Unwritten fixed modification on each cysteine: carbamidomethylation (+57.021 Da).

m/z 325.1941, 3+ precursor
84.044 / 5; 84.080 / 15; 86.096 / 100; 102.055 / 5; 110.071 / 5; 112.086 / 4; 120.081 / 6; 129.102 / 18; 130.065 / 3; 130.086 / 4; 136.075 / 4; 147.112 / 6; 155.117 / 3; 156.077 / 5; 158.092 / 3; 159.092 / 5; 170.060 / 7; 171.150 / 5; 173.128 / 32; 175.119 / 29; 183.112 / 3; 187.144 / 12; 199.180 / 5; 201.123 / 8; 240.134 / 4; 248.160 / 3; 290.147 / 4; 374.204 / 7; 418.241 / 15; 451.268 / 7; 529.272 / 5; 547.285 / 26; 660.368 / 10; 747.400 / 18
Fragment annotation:
ion	m/z
y1+	175.119
y2+	290.147
y3+	418.241
y4+	547.285
y5+	660.368
y6+	747.400
y6++	374.204
y1-NH3+	158.092
y4-H2O+	529.272
a2+	199.180
LS-CO internal	173.128
LS-H2O internal	183.112
LS internal	201.123
imm. E-H2O	84.044
imm. K-NH3	84.080
imm. L/I	86.096
imm. E	102.055
imm. R-NH3	112.086
Best candidate: ILSLEKDR
Certainty: confident, 99%
PTMs: none | Elemental formula: C42H76N12O14 | Precursor mass error: +0.1 ppm | Explained intensity: 75% | Backbone bonds with an ion: 6 of 7 | Taxon: Toxoplasma gondii | Neutral mass: 972.560 Da | Stretches of unproven order: none

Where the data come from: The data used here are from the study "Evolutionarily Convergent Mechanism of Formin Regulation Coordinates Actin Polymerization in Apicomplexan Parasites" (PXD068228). organism=Toxoplasma gondii ME49. Experimental condition: strain: ME49; extract: in-gel tryptic digest. The peptides come from proteins digested with trypsin. For these measurements the instrument was Orbitrap Eclipse.